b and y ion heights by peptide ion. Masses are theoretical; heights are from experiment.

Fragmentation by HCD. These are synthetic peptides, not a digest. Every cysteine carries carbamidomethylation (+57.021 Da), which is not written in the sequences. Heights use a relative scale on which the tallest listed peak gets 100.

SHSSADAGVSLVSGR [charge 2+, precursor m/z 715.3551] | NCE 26
175.119 ... 2 "y1+"; 225.098 ... 97 "b2+"
232.140 ... 2 "y2+"; 312.130 ... 23 "b3+"
319.172 ... 11 "y3+"; 399.162 ... 5 "b4+"
418.241 ... 5 "y4+"; 470.199 ... 9 "b5+"
531.325 ... 4 "y5+"; 585.226 ... 13 "b6+"
618.357 ... 17 "y6+"; 656.263 ... 12 "b7+"
671.839 ... 19 "y14++"; 713.285 ... 4 "b8+"
717.425 ... 6 "y7+"; 774.447 ... 23 "y8+"
812.353 ... 11 "b9+"; 845.484 ... 26 "y9+"
899.385 ... 3 "b10+"; 960.511 ... 26 "y10+"
1012.469 ... 2 "b11+"; 1031.548 ... 16 "y11+"
1111.538 ... 6 "b12+"; 1118.580 ... 37 "y12+"
1198.570 ... 1 "b13+"; 1205.612 ... 100 "y13+"

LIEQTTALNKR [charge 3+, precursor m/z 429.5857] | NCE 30
175.119 ... 35 "y1+"; 227.175 ... 35 "b2+"
265.674 ... 4 "y4++"; 301.193 ... 9 "y5++"
303.214 ... 8 "y2+"; 351.716 ... 18 "y6++"
402.240 ... 25 "y7++"; 417.257 ... 30 "y3+"
466.270 ... 26 "y8++"; 530.341 ... 43 "y4+"
530.791 ... 100 "y9++"; 585.324 ... 5 "b5+"
587.333 ... 49 "y10++"; 601.378 ... 66 "y5+"
702.426 ... 59 "y6+"; 803.473 ... 84 "y7+"
931.532 ... 16 "y8+"

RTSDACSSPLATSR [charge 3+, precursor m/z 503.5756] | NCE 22
175.119 ... 1 "y1+"; 217.622 ... 1 "y4++"
230.611 ... 1 "b4++"; 258.156 ... 1 "b2+"
262.151 ... 2 "y2+"; 266.130 ... 8 "b5++"
274.164 ... 1 "y5++"; 322.690 ... 99 "y6++"
346.145 ... 11 "b6++"; 363.199 ... 10 "y3+"
366.206 ... 14 "y7++"; 389.661 ... 5 "b7++"
409.722 ... 1 "y8++"; 433.177 ... 3 "b8++"
434.236 ... 25 "y4+"; 460.215 ... 6 "b4+"
481.703 ... 3 "b9++"; 489.737 ... 2 "y9++"
525.256 ... 1 "y10++"; 531.252 ... 20 "b5+"
538.245 ... 3 "b10++"; 547.320 ... 13 "y5+"
573.764 ... 2 "b11++"; 624.288 ... 1 "b12++"
644.373 ... 100 "y6+"; 691.283 ... 13 "b6+"
731.405 ... 10 "y7+"; 778.315 ... 11 "b7+"
818.437 ... 10 "y8+"; 865.347 ... 28 "b8+"
978.467 ... 1 "y9+"; 1075.484 ... 1 "b10+"

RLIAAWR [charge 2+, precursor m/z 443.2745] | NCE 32
175.119 ... 90 "y1+"; 270.192 ... 5 "b2+"
361.198 ... 6 "y2+"; 383.277 ... 8 "b3+"
432.235 ... 9 "y3+"; 454.314 ... 22 "b4+"
503.272 ... 29 "y4+"; 525.351 ... 100 "b5+"
616.357 ... 67 "y5+"; 711.430 ... 48 "b6+"
729.441 ... 81 "y6+"

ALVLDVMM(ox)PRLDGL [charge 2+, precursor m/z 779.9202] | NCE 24
132.102 ... 36 "y1+"; 185.128 ... 54 "b2+"
284.197 ... 100 "b3+"; 512.308 ... 34 "b5+"
611.376 ... 47 "b6+"; 638.325 ... 33 "y11++"
670.388 ... 94 "y6+"; 687.860 ... 50 "y12++"
714.373 ... 53 "b13++"; 742.417 ... 29 "b7+"
817.424 ... 56 "y7+"; 889.452 ... 28 "b8+"
948.464 ... 83 "y8+"; 1047.533 ... 53 "y9+"
1162.559 ... 88 "y10+"; 1275.644 ... 52 "y11+"
1374.712 ... 23 "y12+"

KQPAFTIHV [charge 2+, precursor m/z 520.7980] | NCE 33
118.086 ... 3 "y1+"; 255.145 ... 88 "y2+"
257.161 ... 22 "b2+"; 344.195 ... 2 "y6++"
368.229 ... 11 "y3+"; 392.721 ... 9 "y7++"
462.259 ... 3 "b8++"; 469.277 ... 10 "y4+"
616.345 ... 13 "y5+"; 673.367 ... 2 "b6+"
687.382 ... 7 "y6+"; 784.435 ... 100 "y7+"
786.451 ... 11 "b7+"; 912.494 ... 3 "y8+"

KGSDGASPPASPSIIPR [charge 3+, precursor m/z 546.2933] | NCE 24
175.119 ... 1 "y1+"; 186.124 ... 1 "b2+"
249.674 ... 1 "y4++"; 272.172 ... 5 "y2+"
293.190 ... 1 "y5++"; 302.140 ... 1 "b7++"
341.716 ... 100 "y6++"; 350.667 ... 15 "b8++"
385.232 ... 24 "y7++"; 388.183 ... 1 "b4+"
399.193 ... 17 "b9++"; 434.712 ... 11 "b10++"
469.277 ... 2 "y9++"; 478.228 ... 20 "b11++"
498.340 ... 8 "y4+"; 516.241 ... 4 "b6+"
517.803 ... 29 "y10++"; 526.754 ... 3 "b12++"
570.270 ... 2 "b13++"; 585.372 ... 17 "y5+"
603.273 ... 33 "b7+"; 626.812 ... 1 "b14++"
682.425 ... 53 "y6+"; 700.326 ... 4 "b8+"
726.378 ... 1 "y15++"; 769.457 ... 12 "y7+"
840.494 ... 7 "y8+"; 868.416 ... 22 "b10+"
937.547 ... 6 "y9+"; 955.448 ... 29 "b11+"
1034.599 ... 1 "y10+"; 1139.533 ... 1 "b13+"

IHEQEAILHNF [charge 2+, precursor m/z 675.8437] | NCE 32
166.086 ... 27 "y1+"; 251.150 ... 100 "b2+"
280.129 ... 11 "y2+"; 380.193 ... 32 "b3+"
417.188 ... 46 "y3+"; 508.251 ... 6 "b4+"
530.272 ... 16 "y4+"; 536.283 ... 9 "b9++"
593.304 ... 10 "b10++"; 619.302 ... 33 "y10++"
637.294 ... 7 "b5+"; 708.331 ... 38 "b6+"
714.393 ... 9 "y6+"; 821.415 ... 54 "b7+"
843.436 ... 5 "y7+"; 934.499 ... 22 "b8+"
971.495 ... 7 "y8+"; 1100.537 ... 26 "y9+"

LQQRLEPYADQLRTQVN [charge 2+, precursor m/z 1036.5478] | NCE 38
133.061 ... 5 "y1+"; 242.150 ... 44 "b2+"
370.208 ... 10 "b3+"; 526.310 ... 32 "b4+"
550.298 ... 11 "b9++"; 617.337 ... 5 "y5+"
639.394 ... 10 "b5+"; 671.841 ... 7 "b11++"
728.383 ... 5 "b12++"; 768.436 ... 79 "b6+"
806.434 ... 18 "b13++"; 858.479 ... 85 "y7+"
915.977 ... 7 "y15++"; 920.987 ... 10 "b15++"
973.506 ... 17 "y8+"; 1028.552 ... 100 "b8+"
1044.543 ... 11 "y9+"; 1099.589 ... 16 "b9+"
1214.616 ... 100 "b10+"; 1304.659 ... 90 "y11+"
1342.675 ... 15 "b11+"; 1433.702 ... 14 "y12+"
1455.759 ... 7 "b12+"; 1546.786 ... 13 "y13+"